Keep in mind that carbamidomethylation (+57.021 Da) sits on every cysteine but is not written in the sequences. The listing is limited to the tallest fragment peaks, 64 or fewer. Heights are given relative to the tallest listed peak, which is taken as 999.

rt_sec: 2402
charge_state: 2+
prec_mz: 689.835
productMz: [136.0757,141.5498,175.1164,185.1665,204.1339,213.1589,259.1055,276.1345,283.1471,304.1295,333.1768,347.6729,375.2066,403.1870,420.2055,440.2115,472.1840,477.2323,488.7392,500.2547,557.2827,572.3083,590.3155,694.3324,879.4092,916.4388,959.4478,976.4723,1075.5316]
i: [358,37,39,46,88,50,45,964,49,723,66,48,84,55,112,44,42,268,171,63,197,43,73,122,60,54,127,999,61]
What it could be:
1. [Delta:H(2)C(2)]-NYVPGQHGPNNR: probable, 85%
Explained intensity: 81%
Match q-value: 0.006
Measured neutral mass: 1377.655 Da
Explained peaks: imm(Y) 136.0757, y1 175.1164, a2 276.1345, b2 304.1295, y6²⁺ 347.6729, a3 375.2066, b7-NH3²⁺ 403.1870, b8²⁺ 440.2115, b9²⁺ 488.7392, b4 500.2547, b5 557.2827, y6 694.3324, b8 879.4092, b9-NH3 959.4478, b9 976.4723, y10 1075.5316

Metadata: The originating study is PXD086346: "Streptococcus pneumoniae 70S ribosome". Origin (species): Streptococcus pneumoniae TIGR4. Conditions of this sample: strain: TIGR4; material: purified 70S ribosome; extract: in-gel trypsin digest, three gel slices. Cleaved with trypsin. MS/MS acquired on Q Exactive HF.